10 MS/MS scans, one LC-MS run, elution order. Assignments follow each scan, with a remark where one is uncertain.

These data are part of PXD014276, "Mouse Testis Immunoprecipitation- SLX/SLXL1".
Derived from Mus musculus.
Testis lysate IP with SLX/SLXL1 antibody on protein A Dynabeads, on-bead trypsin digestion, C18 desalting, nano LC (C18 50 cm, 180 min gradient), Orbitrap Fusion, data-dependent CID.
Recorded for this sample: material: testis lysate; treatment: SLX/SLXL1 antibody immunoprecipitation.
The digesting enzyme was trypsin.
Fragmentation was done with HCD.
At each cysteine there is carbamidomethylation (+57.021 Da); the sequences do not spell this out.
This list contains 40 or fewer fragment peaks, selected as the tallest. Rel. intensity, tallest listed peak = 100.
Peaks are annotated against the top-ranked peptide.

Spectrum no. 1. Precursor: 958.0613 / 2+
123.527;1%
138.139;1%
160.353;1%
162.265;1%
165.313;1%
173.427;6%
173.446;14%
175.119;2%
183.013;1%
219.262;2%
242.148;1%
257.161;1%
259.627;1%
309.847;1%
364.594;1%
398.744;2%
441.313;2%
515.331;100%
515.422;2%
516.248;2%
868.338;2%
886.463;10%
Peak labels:
ion	m/z
y1+	175.119
y5+	515.331
y8-H2O++	398.744
int. LQ	242.148
Possible identities:
#1 RTINILQYVTPTAVGIR: 35%
#2 something else: 65%

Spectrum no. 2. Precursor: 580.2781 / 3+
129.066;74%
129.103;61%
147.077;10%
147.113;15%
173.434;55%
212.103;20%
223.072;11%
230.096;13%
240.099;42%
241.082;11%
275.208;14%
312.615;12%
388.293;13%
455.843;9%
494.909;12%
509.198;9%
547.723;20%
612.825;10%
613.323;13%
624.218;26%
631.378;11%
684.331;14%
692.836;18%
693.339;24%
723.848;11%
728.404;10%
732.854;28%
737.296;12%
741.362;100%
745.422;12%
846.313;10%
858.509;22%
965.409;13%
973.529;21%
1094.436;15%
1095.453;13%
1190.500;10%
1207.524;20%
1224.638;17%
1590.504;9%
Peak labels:
ion	m/z
y1+	147.113
y2+	275.208
y3+	388.293
y5+	631.378
y6+	745.422
y7+	858.509
y8+	973.529
y10+	1224.638
y10++	612.825
y11++	692.836
y12++	741.362
y1-H2O+	129.103
y11-NH3++	684.331
y12-NH3++	732.854
b2-H2O+	240.099
b2-NH3+	241.082
int. PCNHD	624.218
y10++ iso1	613.323
y11++ iso1	693.339
Possible identities:
#1 EQPCNHDINNELKK: 99%
Formula: C71H115N23O26S
Source protein: Inactive peptidyl-prolyl cis-trans isomerase FKBP6 (Fkbp6, Q91XW8)
Position in protein: 282-295

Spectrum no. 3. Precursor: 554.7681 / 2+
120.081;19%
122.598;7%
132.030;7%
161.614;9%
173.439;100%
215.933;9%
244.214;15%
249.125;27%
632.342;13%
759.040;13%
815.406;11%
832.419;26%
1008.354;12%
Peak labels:
ion	m/z
y5+	632.342
y7+	832.419
a2+	249.125
immonium F	120.081
Possible identities:
#1 FEEAENTLR: 90%
Formula: C47H73N13O18
Source protein: Clusterin-associated protein 1 (Cluap1, Q8R3P7)
Position in protein: 284-292

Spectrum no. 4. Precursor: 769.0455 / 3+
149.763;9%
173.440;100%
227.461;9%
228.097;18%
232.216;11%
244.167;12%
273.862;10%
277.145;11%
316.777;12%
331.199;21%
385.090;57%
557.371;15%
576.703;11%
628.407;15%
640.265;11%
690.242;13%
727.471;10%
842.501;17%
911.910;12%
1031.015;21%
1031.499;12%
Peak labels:
ion	m/z
y2+	244.167
y3+	331.199
y5+	557.371
y6+	628.407
y7+	727.471
y8+	842.501
b3-H2O+	228.097
Possible identities:
#1 SSASSLNNKEDNESDVALLSPK: 90%
Formula: C94H157N27O40
Source protein: Vinexin (Sorbs3, Q9R1Z8)
Position in protein: 10-31

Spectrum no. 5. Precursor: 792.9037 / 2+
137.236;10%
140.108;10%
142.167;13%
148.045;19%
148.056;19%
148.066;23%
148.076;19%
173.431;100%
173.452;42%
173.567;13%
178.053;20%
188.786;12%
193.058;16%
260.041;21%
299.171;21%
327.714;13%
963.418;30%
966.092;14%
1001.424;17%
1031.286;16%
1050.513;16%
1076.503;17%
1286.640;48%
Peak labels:
ion	m/z
y9+	963.418
y10+	1076.503
y12+	1286.640
b3+	299.171
Possible identities:
#1 QAVPLIGSQANSEDR: 60%
#2 something else: 40%

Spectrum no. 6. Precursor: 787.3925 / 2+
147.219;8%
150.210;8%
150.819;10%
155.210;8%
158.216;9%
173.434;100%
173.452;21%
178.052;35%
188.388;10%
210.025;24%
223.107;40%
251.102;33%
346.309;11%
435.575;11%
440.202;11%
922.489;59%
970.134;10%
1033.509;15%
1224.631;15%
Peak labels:
ion	m/z
y8+	922.489
y11+	1224.631
b2+	251.102
y9-NH3+	1033.509
a2+	223.107
Possible identities:
#1 SYVSSQPSTETFLK: 60%
#2 something else: 40%

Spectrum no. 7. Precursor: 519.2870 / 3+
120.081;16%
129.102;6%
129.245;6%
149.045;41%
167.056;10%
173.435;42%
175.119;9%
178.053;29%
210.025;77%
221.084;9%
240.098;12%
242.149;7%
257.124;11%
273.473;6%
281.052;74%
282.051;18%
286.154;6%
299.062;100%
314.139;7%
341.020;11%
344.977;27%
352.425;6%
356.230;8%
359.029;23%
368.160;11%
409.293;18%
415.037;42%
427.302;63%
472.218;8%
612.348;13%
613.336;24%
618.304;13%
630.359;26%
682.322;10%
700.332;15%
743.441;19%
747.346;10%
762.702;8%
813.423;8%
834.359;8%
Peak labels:
ion	m/z
y5+	630.359
y6+	743.441
b4+	472.218
b6+	700.332
b7+	813.423
y1-H2O+	129.102
y3-H2O+	356.230
y5-NH3+	613.336
b6-H2O+	682.322
Possible identities:
#1 QSQQLDLLQQQVK: 90%
Formula: C66H114N20O23
Source protein: Ankycorbin (Rai14, Q9EP71)
Position in protein: 913-925

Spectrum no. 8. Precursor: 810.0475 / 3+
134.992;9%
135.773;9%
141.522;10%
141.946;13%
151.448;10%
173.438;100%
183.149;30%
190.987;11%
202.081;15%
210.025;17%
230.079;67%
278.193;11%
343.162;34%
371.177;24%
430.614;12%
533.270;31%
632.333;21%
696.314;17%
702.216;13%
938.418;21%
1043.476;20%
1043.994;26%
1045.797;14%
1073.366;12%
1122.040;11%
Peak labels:
ion	m/z
y5+	533.270
y6+	632.333
y17++	938.418
y19++	1043.476
b2+	230.079
b3+	343.162
b6-NH3+	696.314
a2+	202.081
int. PIC	371.177
Possible identities:
#1 NDIPICLSCGDEHTAIVTGNNK: 60%
#2 something else: 40%

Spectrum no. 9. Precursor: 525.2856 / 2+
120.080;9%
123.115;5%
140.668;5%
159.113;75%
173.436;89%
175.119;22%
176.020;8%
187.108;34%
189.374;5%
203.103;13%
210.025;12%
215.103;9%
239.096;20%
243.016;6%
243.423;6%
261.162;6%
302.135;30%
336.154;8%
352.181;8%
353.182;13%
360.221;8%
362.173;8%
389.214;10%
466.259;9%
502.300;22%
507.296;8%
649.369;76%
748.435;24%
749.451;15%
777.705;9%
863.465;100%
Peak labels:
ion	m/z
y1+	175.119
y3+	389.214
y4+	502.300
y5+	649.369
y6+	748.435
y7+	863.465
b2+	187.108
b3+	302.135
a2+	159.113
int. VD	215.103
int. FL	261.162
int. DVF	362.173
immonium F	120.080
Possible identities:
#1 SVDVFLVDR: 99%
Formula: C47H76N12O15
Source protein: Tudor domain-containing protein 6 (Tdrd6, P61407)
Position in protein: 570-578

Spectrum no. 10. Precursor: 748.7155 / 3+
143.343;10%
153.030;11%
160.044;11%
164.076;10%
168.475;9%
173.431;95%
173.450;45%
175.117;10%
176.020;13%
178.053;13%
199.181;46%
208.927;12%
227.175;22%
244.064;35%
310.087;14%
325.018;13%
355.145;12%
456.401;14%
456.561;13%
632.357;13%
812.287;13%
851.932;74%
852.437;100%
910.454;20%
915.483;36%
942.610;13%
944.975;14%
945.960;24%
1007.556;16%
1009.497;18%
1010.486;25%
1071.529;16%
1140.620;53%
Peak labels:
ion	m/z
y1+	175.117
y5+	632.357
y8+	915.483
y10+	1140.620
y16++	851.932
y18++	944.975
y19++	1009.497
b2+	227.175
a2+	199.181
y16++ iso1	852.437
Possible identities:
#1 LLEADPSGSSFPKPADCLLAR: 90%
Formula: C98H158N26O32S
Source protein: Pleckstrin homology domain containing, family G (with RhoGef domain) member 4 (Plekhg4, A0A1L1SU27)
Position in protein: 191-211